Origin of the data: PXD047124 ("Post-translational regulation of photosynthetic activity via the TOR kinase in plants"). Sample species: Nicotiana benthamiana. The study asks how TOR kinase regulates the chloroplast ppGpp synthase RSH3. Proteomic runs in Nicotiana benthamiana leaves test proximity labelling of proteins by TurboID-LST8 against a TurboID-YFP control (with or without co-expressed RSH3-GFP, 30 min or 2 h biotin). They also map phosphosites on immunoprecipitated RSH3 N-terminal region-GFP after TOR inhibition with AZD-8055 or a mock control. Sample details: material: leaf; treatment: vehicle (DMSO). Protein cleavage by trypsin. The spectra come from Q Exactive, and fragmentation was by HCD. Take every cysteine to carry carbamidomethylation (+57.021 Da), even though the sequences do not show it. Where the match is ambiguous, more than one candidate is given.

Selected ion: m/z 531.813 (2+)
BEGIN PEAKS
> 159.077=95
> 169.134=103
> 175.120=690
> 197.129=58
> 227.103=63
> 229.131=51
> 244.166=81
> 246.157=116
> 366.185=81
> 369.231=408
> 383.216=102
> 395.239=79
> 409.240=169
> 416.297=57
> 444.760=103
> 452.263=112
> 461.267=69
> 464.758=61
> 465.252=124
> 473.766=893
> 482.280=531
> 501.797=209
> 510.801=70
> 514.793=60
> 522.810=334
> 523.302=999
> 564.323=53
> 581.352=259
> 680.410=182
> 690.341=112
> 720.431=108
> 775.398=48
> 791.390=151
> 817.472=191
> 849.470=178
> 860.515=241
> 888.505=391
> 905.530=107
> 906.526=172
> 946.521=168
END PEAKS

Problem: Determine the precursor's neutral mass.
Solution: Computed: 1061.611 Da. Method: (m/z − 1.00728) × 2.

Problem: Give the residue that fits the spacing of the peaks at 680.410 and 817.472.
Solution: gap=137.062; residue=histidine (H); residue mass=137.059

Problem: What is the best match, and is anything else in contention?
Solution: VPERVVHAR
How sure: 99%

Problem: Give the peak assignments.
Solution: 169.13 a2+, 175.12 y1+, 197.13 b2+, 227.10 internal PE, 229.13 y2-NH3+, 246.16 y2+, 366.19 y3-NH3+, 369.23 y6++, 383.22 y3+, 409.24 b7++, 444.76 b8++, 465.25 b4-NH3+, 473.77 y8-NH3++, 482.28 b4+, 522.81 p-H2O++, 523.30 p-NH3++, 564.32 b5-NH3+, 581.35 b5+, 680.41 b6+, 720.43 y6-NH3+, 817.47 b7+, 849.47 y7-NH3+, 860.52 a8+, 888.51 b8+, 946.52 y8-NH3+

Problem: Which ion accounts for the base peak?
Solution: m/z 523.302 is labelled p-NH3++, which refers to the whole peptide after loss of ammonia.

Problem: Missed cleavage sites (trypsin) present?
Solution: 1 (after R4).

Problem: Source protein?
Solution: Catalase (LOC104241039, A0A1U7Y628, Nicotiana sylvestris), residues 59 to 67; number of other genes with the same peptide: 4.

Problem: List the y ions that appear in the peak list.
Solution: y1, y2, y3 and y6.